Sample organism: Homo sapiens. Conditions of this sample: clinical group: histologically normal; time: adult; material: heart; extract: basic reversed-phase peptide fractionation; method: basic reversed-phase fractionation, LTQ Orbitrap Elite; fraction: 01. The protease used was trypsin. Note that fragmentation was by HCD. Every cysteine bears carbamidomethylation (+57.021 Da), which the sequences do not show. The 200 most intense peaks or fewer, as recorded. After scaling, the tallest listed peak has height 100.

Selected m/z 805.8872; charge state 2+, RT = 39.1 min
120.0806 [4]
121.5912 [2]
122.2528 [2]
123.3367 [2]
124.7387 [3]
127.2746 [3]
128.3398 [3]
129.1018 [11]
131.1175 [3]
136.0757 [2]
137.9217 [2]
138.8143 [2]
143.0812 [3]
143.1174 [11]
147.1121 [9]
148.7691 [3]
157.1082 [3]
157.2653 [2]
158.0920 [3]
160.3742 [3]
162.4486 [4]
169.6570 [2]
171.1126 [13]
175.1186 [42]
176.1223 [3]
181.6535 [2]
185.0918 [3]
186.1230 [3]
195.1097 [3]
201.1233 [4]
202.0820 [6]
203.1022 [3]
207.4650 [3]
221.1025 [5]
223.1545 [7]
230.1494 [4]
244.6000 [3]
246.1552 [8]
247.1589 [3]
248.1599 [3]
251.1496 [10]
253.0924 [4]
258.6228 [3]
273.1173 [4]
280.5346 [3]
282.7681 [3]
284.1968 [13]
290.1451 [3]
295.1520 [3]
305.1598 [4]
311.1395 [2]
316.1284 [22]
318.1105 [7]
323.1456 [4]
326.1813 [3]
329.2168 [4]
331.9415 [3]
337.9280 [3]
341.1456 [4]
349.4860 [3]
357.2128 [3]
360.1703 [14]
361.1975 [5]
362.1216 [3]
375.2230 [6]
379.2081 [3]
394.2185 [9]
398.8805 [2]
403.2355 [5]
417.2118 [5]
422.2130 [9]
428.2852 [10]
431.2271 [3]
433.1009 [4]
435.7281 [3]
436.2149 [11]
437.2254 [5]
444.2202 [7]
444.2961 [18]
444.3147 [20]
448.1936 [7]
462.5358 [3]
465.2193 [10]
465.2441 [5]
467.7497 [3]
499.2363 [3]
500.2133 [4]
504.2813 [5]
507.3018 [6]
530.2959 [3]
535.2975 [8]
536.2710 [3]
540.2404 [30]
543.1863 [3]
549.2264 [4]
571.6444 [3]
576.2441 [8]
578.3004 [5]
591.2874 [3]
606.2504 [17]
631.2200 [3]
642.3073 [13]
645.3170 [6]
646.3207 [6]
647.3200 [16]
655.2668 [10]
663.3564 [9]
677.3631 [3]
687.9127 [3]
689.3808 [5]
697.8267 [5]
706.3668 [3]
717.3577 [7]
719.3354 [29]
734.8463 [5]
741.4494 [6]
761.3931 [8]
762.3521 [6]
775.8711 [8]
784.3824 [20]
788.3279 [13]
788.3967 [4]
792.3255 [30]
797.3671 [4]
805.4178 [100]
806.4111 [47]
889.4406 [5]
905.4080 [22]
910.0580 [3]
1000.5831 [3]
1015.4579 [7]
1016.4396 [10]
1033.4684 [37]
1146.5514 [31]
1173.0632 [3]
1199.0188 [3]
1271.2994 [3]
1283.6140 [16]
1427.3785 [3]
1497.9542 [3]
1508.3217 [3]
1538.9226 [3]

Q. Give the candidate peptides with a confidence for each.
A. (carb)-VGQHLQLHDSYDR
Est. probability: 0.99
Lower-ranked matches: none found

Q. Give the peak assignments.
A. 136.0757 [immonium Y], 143.0812 [b1+], 157.1082 [y1-H2O+], 158.0920 [y1-NH3+], 175.1186 [y1+], 176.1223 [y1+ iso1], 273.1173 [y2-NH3+], 290.1451 [y2+], 323.1456 [int GQH], 379.2081 [int QHL], 437.2254 [a4+], 448.1936 [b4-NH3+], 465.2193 [b4+], 536.2710 [b9++], 540.2404 [y4+], 578.3004 [b5+], 642.3073 [y10++], 655.2668 [y5+], 697.8267 [y11-NH3++], 706.3668 [b6+], 734.8463 [y12++], 792.3255 [y6+], 797.3671 [precursor-NH3++], 905.4080 [y7+], 1015.4579 [y8-H2O+], 1016.4396 [y8-NH3+], 1033.4684 [y8+], 1146.5514 [y9+], 1283.6140 [y10+]

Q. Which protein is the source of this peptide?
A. Myosin-binding protein C, cardiac-type (MYBPC3, Q14896), residues 203 to 215.

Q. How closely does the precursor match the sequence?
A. Calc. m/z 805.8871, error +0.1 ppm.